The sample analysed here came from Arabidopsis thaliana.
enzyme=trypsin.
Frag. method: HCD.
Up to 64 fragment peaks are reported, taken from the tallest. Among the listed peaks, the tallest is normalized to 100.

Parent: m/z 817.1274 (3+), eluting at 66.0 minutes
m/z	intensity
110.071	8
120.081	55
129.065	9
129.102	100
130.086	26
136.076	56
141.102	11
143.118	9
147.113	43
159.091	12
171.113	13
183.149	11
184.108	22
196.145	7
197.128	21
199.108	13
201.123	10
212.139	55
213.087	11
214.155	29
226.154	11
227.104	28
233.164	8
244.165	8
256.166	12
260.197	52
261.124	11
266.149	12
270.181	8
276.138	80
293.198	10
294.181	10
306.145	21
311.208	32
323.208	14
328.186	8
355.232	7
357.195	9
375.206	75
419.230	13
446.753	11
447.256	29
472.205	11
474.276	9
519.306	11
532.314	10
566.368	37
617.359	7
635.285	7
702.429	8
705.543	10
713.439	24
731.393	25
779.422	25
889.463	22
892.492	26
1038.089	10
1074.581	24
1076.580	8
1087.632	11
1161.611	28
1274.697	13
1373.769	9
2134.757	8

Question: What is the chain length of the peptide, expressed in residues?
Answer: Number of residues: 24.

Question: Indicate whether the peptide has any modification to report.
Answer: Yes, specifically oxidation on M1.

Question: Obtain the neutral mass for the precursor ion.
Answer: 2448.360 Da, which is the difference m/z − 1.00728 multiplied by 3.

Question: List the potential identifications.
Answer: M[+15.9949]KVVAAYLLAVLSGKASPTSADIK
Estimated confidence: very high, 99%

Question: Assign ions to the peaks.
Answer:
| m/z | ion |
|---|---|
| 129.102 | y1-H2O |
| 130.086 | y1-NH3 |
| 136.076 | imm. Y |
| 143.118 | int(VA-CO) |
| 147.113 | y1 |
| 171.113 | int(VA) |
| 199.108 | int(PT) |
| 201.123 | int(LS) |
| 212.139 | b2-CH4SO |
| 260.197 | y2 |
| 270.181 | int(VVA) |
| 276.138 | b2 |
| 306.145 | int(AAY) |
| 311.208 | b3-CH4SO |
| 357.195 | b3-H2O |
| 375.206 | b3 |
| 419.230 | int(AAYL) |
| 446.753 | b8++ |
| 472.205 | int(PTSAD) |
| 474.276 | b4 |
| 731.393 | y7 |
| 779.422 | b7 |
| 889.463 | y9 |
| 892.492 | b8 |
| 1038.089 | b21++ |
| 1074.581 | y11 |
| 1087.632 | y22++ |
| 1161.611 | y12 |
| 1274.697 | y13 |
| 1373.769 | y14 |

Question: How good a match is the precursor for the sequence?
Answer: We calculate m/z 817.1293, so the error is -2.4 ppm.

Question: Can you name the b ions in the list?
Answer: b2, b3, b4, b7, b8 and b21.

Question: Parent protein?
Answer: Large ribosomal subunit protein P2y (RPP2B, Q9SLF7), residues 1 to 24; the same sequence is also encoded elsewhere (other genes: 3).